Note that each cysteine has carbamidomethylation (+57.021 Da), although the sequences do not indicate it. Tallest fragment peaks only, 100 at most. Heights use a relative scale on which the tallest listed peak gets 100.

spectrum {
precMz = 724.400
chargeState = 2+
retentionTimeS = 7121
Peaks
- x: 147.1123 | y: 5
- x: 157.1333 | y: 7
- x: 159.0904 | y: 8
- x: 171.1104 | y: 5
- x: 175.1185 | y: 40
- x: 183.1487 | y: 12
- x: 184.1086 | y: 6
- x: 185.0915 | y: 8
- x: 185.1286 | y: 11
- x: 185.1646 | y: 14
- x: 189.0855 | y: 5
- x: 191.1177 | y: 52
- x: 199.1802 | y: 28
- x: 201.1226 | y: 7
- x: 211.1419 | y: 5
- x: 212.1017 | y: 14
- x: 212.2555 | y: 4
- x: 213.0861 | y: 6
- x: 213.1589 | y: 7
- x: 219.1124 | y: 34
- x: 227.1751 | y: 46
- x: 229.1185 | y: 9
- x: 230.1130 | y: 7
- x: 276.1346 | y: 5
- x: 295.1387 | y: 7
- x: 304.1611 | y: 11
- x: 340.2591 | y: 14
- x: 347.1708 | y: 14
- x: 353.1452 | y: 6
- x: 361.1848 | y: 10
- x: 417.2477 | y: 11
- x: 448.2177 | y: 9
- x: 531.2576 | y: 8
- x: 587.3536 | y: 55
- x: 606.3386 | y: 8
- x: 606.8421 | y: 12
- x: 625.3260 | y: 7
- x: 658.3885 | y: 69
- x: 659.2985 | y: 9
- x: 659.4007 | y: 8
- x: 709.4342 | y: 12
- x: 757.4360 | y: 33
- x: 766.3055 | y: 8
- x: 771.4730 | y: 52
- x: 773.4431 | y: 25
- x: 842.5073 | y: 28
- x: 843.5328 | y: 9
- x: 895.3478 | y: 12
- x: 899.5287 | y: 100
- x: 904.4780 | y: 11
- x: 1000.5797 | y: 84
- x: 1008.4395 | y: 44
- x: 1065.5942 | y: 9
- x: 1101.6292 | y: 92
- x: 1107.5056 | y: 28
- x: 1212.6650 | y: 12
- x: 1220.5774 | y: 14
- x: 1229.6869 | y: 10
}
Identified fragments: 175.1185 y1, 304.1611 y2, 417.2477 y3, 587.3536 y5, 658.3885 y6, 771.4730 y7, 842.5073 y8, 899.5287 y9, 1000.5797 y10, 1101.6292 y11, 1229.6869 y12, 219.1124 b2, 347.1708 b3, 448.2177 b4, 1212.6650 y12-NH3, 606.3386 y12-H2O++, 531.2576 b5-H2O, 191.1177 a2, 157.1333 internal AL-CO, 185.1286 internal AL, 199.1802 internal LI-CO, 212.1017 internal QT-H2O, 227.1751 internal LI, 230.1130 internal QT, 276.1346 internal FQ
Match: AFQTTGALAGLIER
ID confidence: very high, 99%
Modified residues: none | Theoretical neutral mass: 1446.7831 Da | Explained intensity: 68% | Source protein: Ribosomal RNA small subunit methyltransferase H (rsmH, P62469) | Location: 204-217 | Measured neutral mass: 1446.785 Da | Residues whose order the peaks leave open: A1-F2, G10-L11

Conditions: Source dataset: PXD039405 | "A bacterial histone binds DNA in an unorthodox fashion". Experimental condition: organism: Bdellovibrio bacteriovorus; material: cells; extract: whole cell extract; method: Q Exactive, HCD, 120 min gradient. Peptides were produced with trypsin as the protease. Tandem mass spectra were obtained by HCD.